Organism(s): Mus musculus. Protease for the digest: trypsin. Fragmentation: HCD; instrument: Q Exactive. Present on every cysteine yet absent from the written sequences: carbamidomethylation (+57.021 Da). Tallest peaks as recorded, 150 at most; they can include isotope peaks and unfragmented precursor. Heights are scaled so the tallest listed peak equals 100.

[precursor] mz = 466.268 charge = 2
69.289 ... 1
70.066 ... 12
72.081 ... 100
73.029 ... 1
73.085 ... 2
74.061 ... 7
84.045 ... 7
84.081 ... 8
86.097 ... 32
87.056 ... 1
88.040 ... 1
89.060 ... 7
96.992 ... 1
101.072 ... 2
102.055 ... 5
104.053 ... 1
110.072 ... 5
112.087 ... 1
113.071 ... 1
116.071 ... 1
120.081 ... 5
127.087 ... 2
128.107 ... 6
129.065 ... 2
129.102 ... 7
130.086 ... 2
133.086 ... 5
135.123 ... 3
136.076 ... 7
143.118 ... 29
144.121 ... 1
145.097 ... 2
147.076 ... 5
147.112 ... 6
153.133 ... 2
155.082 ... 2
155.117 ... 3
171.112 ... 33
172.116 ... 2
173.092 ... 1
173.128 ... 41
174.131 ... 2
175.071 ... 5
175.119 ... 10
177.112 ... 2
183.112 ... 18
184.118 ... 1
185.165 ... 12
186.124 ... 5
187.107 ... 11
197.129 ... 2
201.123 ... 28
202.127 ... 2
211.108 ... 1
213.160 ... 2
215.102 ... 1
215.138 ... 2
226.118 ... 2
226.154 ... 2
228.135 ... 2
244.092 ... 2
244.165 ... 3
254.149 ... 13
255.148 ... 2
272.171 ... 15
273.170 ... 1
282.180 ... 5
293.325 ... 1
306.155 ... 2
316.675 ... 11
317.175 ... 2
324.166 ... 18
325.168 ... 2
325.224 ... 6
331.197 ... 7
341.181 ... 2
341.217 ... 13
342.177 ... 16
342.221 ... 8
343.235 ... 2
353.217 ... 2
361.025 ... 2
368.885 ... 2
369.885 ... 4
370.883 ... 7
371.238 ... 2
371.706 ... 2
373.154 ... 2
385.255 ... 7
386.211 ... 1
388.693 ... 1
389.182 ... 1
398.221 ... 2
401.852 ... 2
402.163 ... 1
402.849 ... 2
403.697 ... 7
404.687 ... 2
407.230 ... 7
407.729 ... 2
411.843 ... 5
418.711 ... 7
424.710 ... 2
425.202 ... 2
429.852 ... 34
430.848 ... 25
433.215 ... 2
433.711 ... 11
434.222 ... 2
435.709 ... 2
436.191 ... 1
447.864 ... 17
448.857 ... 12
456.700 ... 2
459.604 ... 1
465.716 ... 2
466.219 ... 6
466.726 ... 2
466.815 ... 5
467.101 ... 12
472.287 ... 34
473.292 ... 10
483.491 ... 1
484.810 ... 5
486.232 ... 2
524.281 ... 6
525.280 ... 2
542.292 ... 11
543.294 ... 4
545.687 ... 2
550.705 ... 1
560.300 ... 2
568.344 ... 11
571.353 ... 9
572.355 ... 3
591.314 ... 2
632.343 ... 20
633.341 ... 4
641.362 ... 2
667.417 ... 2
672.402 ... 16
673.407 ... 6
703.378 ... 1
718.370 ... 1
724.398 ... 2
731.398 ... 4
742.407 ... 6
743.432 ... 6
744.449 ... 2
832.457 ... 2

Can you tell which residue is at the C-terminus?
K = lysine.

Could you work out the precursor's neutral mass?
It comes to 930.521 Da, via (m/z − 1.00728) × 2.

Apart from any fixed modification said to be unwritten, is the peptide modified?
Yes, oxidation on M6.

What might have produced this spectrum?
VTVPQM[+15.9949]IK (95%)

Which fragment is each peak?
mz,ion
147.112,y1
407.230,y3
632.343,y5
316.675,y5 2+
832.457,y7
201.123,b2
129.102,y1-H2O
130.086,y1-NH3
343.235,y3-CH4SO
568.344,y5-CH4SO
183.112,b2-H2O
282.180,b3-H2O
173.128,a2
373.154,PQM[+15.9949] internal
389.182,QM[+15.9949]I internal
70.066,Imm-P
72.081,Imm-V
74.061,Imm-T
84.045,Imm-Q-NH3
84.081,Imm-K-NH3
86.097,Imm-L/I
101.072,Imm-Q
104.053,Imm-M
73.085,Imm-V 13C
174.131,a2 13C
184.118,b2-H2O 13C
202.127,b2 13C
317.175,y5 2+ 13C
633.341,y5 13C

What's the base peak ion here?
The ion Imm-V accounts for m/z 72.081: the immonium ion of valine.

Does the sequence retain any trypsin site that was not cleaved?
None were missed.

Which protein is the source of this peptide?
Ras-specific guanine nucleotide-releasing factor 1 (Rasgrf1, P27671), residues 606 to 613.

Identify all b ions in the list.
b2.